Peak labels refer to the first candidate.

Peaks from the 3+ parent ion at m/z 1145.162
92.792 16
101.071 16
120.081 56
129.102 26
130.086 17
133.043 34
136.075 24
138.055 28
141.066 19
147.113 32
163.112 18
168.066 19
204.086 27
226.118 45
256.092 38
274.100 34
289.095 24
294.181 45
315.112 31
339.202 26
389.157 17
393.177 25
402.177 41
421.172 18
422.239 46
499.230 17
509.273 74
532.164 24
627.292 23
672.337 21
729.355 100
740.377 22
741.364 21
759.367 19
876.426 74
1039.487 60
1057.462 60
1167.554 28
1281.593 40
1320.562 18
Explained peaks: {"729.355": "y7", "876.426": "y8", "509.273": "y5", "1039.487": "y9", "1057.462": "y19(2+)", "120.081": "F immonium", "422.239": "y4", "294.181": "y2", "226.118": "PQ internal", "402.177": "QLC[Carbamidomethyl] internal", "1281.593": "y11", "256.092": "b3-H2O", "133.043": "C(cam) immonium", "274.100": "b3", "147.113": "y1", "315.112": "C[Carbamidomethyl]PG internal", "1167.554": "y10", "339.202": "PQL internal", "129.102": "y1-H2O", "393.177": "a4", "136.075": "Y immonium", "532.164": "PGC[Carbamidomethyl]GC[Carbamidomethyl] internal", "289.095": "C[Carbamidomethyl]Q internal", "627.292": "PQLC[Carbamidomethyl]Q internal", "740.377": "PQLC[Carbamidomethyl]QL internal", "672.337": "y6", "741.364": "b7-H2O", "141.066": "b2-H2O", "759.367": "b7", "421.172": "b4", "1320.562": "b11", "130.086": "y1-NH3", "499.230": "PQLC[Carbamidomethyl] internal", "101.071": "Q immonium"}
Likeliest peptide: GTDFPQLC[Carbamidomethyl]QLC[Carbamidomethyl]PGC[Carbamidomethyl]GC[Carbamidomethyl]STLNQYFGYSGAFK [fairly confident]
Mods: carbamidomethylation on C8, carbamidomethylation on C11, carbamidomethylation on C14 and carbamidomethylation on C16; Elemental formula: C149H217N39O47S4; Organism: Homo sapiens; Precursor neutral mass: 3432.464 Da; Order not shown by the fragments: G1-D3, P5-L7, C8-C11, P12-L19, G27-A28

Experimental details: Sample organism: Homo sapiens. MS2 fragmentation method: HCD.